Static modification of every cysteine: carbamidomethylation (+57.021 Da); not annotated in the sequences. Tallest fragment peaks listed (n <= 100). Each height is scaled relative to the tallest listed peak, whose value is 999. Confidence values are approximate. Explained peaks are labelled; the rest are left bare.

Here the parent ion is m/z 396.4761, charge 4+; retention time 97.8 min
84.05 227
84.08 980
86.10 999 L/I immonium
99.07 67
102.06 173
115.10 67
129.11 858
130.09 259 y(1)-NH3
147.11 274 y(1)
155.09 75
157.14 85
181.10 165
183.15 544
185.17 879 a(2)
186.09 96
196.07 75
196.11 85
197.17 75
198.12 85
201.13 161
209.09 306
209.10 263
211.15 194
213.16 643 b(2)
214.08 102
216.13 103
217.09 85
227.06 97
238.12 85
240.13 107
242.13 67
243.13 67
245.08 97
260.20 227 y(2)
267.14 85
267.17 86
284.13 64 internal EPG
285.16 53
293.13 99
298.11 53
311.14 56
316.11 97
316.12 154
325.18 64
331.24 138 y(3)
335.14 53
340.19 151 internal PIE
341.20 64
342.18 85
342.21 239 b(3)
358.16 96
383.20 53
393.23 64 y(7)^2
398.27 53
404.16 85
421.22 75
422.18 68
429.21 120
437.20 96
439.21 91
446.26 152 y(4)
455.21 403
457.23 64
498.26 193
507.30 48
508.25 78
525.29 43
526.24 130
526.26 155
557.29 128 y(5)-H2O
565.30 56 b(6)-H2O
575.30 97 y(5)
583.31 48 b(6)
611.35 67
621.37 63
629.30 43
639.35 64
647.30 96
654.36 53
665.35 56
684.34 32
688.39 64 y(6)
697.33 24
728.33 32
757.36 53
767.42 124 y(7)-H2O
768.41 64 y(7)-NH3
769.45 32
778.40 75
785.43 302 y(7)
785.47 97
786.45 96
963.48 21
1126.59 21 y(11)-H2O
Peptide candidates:
1. LVEPGSSKPIEDALK (toss-up)
2. LVEPGSSKPIEDAIK (toss-up)
I/L variants: identical fragment masses.
Measured neutral mass: 1581.875 Da

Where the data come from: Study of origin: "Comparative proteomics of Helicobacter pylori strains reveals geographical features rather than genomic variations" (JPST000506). Recorded for this sample: organism: Helicobacter pylori. Proteolytic enzyme: trypsin.